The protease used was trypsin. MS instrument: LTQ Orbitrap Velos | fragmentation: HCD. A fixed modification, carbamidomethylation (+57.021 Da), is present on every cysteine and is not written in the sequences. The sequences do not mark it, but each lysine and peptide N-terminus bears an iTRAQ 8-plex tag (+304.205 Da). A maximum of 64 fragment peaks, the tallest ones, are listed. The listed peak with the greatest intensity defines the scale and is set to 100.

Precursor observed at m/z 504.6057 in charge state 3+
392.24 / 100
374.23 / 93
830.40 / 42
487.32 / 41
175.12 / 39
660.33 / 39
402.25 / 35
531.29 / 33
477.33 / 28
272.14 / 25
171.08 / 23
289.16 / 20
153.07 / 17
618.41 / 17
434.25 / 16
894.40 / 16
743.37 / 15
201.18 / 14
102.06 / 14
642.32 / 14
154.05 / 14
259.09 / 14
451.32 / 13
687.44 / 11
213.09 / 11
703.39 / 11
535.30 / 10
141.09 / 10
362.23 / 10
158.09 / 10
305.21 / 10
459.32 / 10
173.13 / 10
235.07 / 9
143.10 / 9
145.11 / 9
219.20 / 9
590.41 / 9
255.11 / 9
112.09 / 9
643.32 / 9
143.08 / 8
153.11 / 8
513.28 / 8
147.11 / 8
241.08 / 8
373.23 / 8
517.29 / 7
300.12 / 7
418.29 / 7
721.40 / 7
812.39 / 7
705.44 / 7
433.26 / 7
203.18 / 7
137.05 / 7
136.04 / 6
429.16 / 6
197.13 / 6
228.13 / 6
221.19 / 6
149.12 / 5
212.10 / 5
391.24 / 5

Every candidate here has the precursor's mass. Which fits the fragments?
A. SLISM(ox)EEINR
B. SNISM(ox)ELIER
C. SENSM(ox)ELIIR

A, peptide SLISM(ox)EEINR. Ion types: b and y; matched: 8 for A, 2 for B and 2 for C.

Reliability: very high, 99%
Interpreted peaks:
102.06: E immonium
112.09: R-NH3 immonium
158.09: y1-NH3
175.12: y1
228.13: internal-IN
235.07: internal-SM(ox)
241.08: internal-EE-H2O
259.09: internal-EE
272.14: y2-NH3
289.16: y2
305.21: cleaved tag
392.24: b1
402.25: y3
477.33: a2
487.32: b2-H2O
513.28: y4-H2O
531.29: y4
590.41: a3
642.32: y5-H2O
643.32: y5-H2O 13C
660.33: y5
687.44: b4-H2O
705.44: b4
743.37: y6-CH4SO
830.40: y7-CH4SO
894.40: y7